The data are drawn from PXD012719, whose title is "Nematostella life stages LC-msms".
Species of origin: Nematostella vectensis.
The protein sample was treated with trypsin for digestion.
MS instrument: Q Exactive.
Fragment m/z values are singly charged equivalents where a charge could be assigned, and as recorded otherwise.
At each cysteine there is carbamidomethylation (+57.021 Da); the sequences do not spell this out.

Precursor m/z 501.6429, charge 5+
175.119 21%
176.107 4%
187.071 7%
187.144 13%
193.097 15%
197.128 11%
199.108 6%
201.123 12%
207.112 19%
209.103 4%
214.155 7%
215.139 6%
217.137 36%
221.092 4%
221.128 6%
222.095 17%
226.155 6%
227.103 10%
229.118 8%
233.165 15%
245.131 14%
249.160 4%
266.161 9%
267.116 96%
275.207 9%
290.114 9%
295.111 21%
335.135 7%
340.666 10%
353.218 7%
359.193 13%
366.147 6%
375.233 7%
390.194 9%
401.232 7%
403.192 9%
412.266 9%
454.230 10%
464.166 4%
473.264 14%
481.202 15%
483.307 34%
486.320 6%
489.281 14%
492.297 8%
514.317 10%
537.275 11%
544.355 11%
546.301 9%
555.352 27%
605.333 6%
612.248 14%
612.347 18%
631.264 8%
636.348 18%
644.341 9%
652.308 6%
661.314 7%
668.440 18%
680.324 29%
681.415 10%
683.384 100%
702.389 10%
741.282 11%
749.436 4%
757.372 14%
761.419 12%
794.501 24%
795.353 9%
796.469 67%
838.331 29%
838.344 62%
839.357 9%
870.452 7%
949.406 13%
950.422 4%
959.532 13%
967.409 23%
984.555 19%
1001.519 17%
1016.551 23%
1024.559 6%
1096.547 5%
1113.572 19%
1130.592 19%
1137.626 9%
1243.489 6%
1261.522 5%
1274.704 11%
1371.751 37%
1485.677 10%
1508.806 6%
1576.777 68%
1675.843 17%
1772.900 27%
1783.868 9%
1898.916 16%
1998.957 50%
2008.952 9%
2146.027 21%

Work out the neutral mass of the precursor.
Subtract 1.00728 from the m/z and multiply the result by 5: 2503.178 Da.

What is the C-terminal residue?
K, lysine.

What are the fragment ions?
275.21 is y(2), 412.27 is y(3), 483.31 is y(4), 612.35 is y(5), 683.38 is y(6), 796.47 is y(7), 266.16 is y(7)^3+, 959.53 is y(8), 1016.55 is y(9), 1130.59 is y(10), 295.11 is b(2), 366.15 is b(3), 1261.52 is b(11), 631.26 is b(11)^2+, 1113.57 is y(10)-17, 1096.55 is y(20)-18^2+, 267.12 is a(2), 335.14 is internal-NGY

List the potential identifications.
- MYADENAHLSELNGYIAEAHKK | 0.99

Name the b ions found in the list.
b2, b3 and b11.

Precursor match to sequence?
The m/z calculates to 501.6433, so the error is -0.8 ppm.